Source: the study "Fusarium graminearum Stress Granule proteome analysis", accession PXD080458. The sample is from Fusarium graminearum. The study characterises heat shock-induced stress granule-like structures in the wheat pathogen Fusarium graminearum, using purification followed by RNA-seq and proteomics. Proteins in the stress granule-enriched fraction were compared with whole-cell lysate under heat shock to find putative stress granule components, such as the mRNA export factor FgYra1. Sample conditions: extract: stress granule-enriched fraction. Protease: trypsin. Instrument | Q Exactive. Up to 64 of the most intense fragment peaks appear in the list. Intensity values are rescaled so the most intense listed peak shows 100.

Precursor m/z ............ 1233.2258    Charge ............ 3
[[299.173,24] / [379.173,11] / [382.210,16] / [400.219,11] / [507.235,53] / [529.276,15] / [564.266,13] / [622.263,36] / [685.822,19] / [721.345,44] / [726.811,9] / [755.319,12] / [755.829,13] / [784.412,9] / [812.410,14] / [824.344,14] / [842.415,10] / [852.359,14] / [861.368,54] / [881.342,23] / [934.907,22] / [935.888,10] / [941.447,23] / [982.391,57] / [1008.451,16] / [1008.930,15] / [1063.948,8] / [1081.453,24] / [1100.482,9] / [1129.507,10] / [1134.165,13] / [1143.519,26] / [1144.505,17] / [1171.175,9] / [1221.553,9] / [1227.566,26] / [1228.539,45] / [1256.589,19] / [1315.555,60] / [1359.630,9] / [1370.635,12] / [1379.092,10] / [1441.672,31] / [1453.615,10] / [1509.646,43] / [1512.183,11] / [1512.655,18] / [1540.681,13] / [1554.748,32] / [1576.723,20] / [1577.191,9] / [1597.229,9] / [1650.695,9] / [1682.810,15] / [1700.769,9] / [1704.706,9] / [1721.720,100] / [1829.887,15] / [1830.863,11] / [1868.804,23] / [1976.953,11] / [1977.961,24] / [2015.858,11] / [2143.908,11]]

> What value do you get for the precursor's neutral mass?
Taking the proton mass 1.00728 off the m/z and then multiplying by 3 gives 3696.656 Da.

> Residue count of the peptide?
It contains 34 residues.

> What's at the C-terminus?
R, that is, arginine.

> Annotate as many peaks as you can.
299.173 [b3]; 382.210 [b4-H2O]; 400.219 [b4]; 507.235 [y4]; 529.276 [b5-H2O]; 622.263 [y5]; 685.822 [b13 2+]; 721.345 [b14 2+]; 726.811 [y13 2+]; 755.319 [y14 2+]; 784.412 [a8]; 812.410 [b8]; 852.359 [y16-H2O 2+]; 861.368 [y16 2+]; 881.342 [y8]; 934.907 [y17 2+]; 941.447 [b9]; 982.391 [y9]; 1008.451 [y18 2+]; 1063.948 [y19-NH3 2+]; 1081.453 [y10]; 1143.519 [b11]; 1221.553 [y22 2+]; 1227.566 [prec-NH3 3+]; 1228.539 [y11]; 1256.589 [b12]; 1315.555 [y12]; 1370.635 [b13]; 1379.092 [y25 2+]; 1441.672 [b14]; 1509.646 [y14]; 1512.183 [y27 2+]; 1540.681 [y28 2+]; 1554.748 [b15]; 1682.810 [b16]; 1704.706 [y16-NH3]; 1721.720 [y16]; 1829.887 [b17]; 1868.804 [y17]; 1976.953 [b18]; 1977.961 [b18 iso1]; 2015.858 [y18]; 2143.908 [y19]

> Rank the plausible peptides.
AVQTFAGHESDINAIQFFPDGHSFVTGSDDATC[+57.0215]R
Match confidence: 0.99

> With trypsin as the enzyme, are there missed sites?
No missed sites.